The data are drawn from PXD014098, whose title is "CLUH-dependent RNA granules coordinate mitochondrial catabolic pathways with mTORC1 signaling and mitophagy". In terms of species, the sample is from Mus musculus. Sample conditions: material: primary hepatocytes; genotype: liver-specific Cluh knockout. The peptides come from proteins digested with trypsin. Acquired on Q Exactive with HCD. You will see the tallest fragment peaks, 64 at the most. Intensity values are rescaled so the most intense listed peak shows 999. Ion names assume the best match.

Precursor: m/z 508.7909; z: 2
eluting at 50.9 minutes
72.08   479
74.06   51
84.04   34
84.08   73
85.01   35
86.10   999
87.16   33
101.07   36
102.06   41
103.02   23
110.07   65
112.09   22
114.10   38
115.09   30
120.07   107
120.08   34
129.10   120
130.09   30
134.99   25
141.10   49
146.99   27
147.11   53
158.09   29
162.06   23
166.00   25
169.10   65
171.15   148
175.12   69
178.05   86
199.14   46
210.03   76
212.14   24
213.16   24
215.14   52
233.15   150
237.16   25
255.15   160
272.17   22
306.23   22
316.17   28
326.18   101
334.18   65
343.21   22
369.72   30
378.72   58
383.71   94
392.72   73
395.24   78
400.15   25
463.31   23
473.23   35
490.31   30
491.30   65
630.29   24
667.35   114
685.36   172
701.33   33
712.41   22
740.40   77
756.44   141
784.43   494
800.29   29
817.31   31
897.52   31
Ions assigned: y1 at 120.07; y2 at 233.15; b7 at 685.36; b8 at 784.43; b8++ at 392.72; b9 at 897.52; y1-H2O at 102.06; y2-H2O at 215.14; b7-H2O at 667.35; b7-H2O++ at 334.18; b8-H2O++ at 383.71; a1 at 74.06; a8 at 756.44; internal AP-CO at 141.10; internal AP at 169.10; internal VI at 213.16; imm(V) at 72.08; imm(L/I) at 86.10; imm(R-NH3) at 112.09
Candidates, best first:
* TGRTAPTVIT, 90%
Theoretical neutral mass: 1015.5662 Da; Mass error: +1.0 ppm; Intensity explained: 60%; Cleavages seen: 3 of 9; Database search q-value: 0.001; Protein: Phosphoglucomutase-1 (Pgm1, Q9D0F9); Residues: 553-562; Observed mass: 1015.567 Da